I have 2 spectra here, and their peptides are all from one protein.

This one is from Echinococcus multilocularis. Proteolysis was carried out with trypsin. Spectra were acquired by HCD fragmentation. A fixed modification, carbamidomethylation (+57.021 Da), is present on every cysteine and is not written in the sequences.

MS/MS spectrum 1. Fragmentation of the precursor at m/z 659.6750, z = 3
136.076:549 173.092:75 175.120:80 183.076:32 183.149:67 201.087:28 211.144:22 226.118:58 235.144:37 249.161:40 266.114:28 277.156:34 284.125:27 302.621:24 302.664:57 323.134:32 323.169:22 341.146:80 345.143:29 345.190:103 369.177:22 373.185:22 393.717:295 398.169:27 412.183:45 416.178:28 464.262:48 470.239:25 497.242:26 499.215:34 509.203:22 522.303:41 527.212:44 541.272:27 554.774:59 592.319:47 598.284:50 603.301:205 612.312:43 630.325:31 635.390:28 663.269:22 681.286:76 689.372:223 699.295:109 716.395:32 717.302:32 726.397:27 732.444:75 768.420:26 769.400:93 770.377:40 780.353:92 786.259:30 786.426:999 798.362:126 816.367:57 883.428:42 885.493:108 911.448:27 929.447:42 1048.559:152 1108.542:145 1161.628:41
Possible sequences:
  EATGADATVIYVPPQFAAR | 99%
Peak labels:
ion	m/z
Y immonium	136.08
a2	173.09
y1	175.12
b2-H2O	183.08
b2	201.09
int. PQ	226.12
int. IY-CO	249.16
int. IY	277.16
b3-H2O	284.13
int. PPQ	323.17
b4-H2O	341.15
y6²⁺	345.19
int. PQF	373.19
y7²⁺	393.72
b5-H2O	412.18
y4	464.26
int. PPQF	470.24
b6-H2O	527.21
int. PPQFA	541.27
y5	592.32
int. PPQFAA	612.31
y6	689.37
b8-H2O	699.30
b8	717.30
y7-NH3	769.40
y7	786.43
b9-H2O	798.36
b9	816.37
y8	885.49
b10-H2O	911.45
b10	929.45
y9	1048.56
y10	1161.63

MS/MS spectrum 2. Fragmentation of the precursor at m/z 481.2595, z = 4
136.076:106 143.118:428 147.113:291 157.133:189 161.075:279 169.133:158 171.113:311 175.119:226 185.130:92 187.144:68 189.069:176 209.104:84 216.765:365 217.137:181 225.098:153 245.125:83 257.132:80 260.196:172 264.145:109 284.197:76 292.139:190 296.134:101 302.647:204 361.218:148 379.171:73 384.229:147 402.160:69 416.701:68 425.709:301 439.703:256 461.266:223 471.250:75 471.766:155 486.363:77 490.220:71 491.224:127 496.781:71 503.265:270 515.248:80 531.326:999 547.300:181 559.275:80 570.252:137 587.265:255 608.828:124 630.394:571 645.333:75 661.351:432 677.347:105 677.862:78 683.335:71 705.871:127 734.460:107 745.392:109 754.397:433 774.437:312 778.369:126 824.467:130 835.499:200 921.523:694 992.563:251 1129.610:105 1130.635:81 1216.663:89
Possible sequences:
  IGIMPGHSHAPGHVGIVSR | 99%
Peak labels:
ion	m/z
a2	143.12
b2	171.11
y1	175.12
int. HA	209.10
int. HS	225.10
y2-NH3	245.13
b3	284.20
int. PGH	292.14
int. SHA	296.13
y3	361.22
int. PGHS	379.17
y7²⁺	384.23
y9²⁺	461.27
y10²⁺	496.78
y15³⁺	503.27
y5	531.33
int. PGHSHA	587.27
y12²⁺	608.83
y6	630.39
y14²⁺	705.87
y15-H2O²⁺	745.39
y15²⁺	754.40
y8	824.47
y9	921.52
y10	992.56
y11	1129.61
y12	1216.66

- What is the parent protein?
  Succinate--CoA ligase [ADP/GDP-forming] subunit alpha, mitochondrial (EmuJ_001199000, A0A068XYV5).

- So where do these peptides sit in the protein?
  EATGADATVIYVPPQFAAR (88-106), IGIMPGHSHAPGHVGIVSR (162-180).

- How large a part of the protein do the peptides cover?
  The sequence coverage is 38 of 356 residues, equal to 11%.